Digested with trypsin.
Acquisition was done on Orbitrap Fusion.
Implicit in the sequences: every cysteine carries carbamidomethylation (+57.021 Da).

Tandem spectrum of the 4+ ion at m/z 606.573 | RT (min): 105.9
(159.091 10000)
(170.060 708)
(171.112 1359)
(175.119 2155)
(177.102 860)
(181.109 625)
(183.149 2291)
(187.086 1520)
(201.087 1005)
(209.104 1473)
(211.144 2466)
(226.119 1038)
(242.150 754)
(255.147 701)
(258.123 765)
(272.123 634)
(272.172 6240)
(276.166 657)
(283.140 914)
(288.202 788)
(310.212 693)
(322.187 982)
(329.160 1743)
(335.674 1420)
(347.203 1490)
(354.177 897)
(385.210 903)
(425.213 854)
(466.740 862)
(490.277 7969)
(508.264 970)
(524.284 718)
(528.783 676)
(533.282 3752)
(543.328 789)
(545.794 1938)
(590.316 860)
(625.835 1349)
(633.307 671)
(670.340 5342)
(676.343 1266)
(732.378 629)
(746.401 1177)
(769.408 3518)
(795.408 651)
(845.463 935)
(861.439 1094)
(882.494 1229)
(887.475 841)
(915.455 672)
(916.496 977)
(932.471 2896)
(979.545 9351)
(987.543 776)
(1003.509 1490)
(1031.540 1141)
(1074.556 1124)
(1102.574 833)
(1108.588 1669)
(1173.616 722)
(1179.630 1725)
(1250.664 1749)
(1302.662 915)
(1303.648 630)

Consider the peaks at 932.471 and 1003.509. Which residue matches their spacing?
Gap of 71.038 observed, consistent with residue mass 71.037 for alanine (A).

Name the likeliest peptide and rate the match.
AAWLAHPQGAAVAAEPLVHWATR
Certainty: 99%
Competing matches: none in contention

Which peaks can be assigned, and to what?
immonium W = 159.091, internal-AV = 171.112, y1 = 175.119, internal-AH-CO = 181.109, internal-PL-CO = 183.149, internal-AE = 201.087, internal-AH = 209.104, internal-PL = 211.144, internal-PQ = 226.119, internal-AAV = 242.150, internal-AW = 258.123, internal-AAE = 272.123, y2 = 276.166, internal-PQG = 283.140, internal-PLV = 310.212, internal-LAH = 322.187, b3 = 329.160, y5++ = 335.674, y3 = 347.203, internal-PQGA = 354.177, y6++ = 385.210, internal-PQGAA = 425.213, b9++ = 466.740, y8++ = 490.277, internal-WLAH = 508.264, internal-PQGAAV = 524.284, y4 = 533.282, y9-H2O++ = 545.794, y10++ = 590.316, y11++ = 625.835, y5 = 670.340, y14++ = 746.401, y6 = 769.408, y7 = 882.494, y17++ = 887.475, b9 = 932.471, y8 = 979.545, b10 = 1003.509, b11 = 1074.556, y9 = 1108.588, b12 = 1173.616, y10 = 1179.630, y11 = 1250.664